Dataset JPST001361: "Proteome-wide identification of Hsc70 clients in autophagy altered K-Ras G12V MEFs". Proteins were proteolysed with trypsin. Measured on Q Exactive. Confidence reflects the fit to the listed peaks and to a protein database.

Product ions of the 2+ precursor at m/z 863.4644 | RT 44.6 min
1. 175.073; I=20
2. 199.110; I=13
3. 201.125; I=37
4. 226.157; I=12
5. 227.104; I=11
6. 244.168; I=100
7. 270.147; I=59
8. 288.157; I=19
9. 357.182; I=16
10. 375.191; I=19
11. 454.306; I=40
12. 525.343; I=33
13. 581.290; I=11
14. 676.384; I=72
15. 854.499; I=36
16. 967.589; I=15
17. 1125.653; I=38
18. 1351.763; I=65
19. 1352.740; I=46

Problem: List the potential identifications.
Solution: SSLSPEGTLTVEAPLPK
Estimated probability: 0.99
Could also be: -

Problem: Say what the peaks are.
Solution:
- 175.073: b2
- 199.110: internal PE-CO
- 201.125: internal SL
- 226.157: y2-H2O
- 227.104: internal PE
- 244.168: y2
- 270.147: b3-H2O
- 288.157: b3
- 357.182: b4-H2O
- 375.191: b4
- 454.306: y4
- 525.343: y5
- 676.384: y13(2+)
- 854.499: y8
- 967.589: y9
- 1125.653: y11
- 1351.763: y13

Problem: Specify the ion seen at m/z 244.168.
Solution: At m/z 244.168 the ion is y2, which denotes the last 2 residues (PK), charge 1+.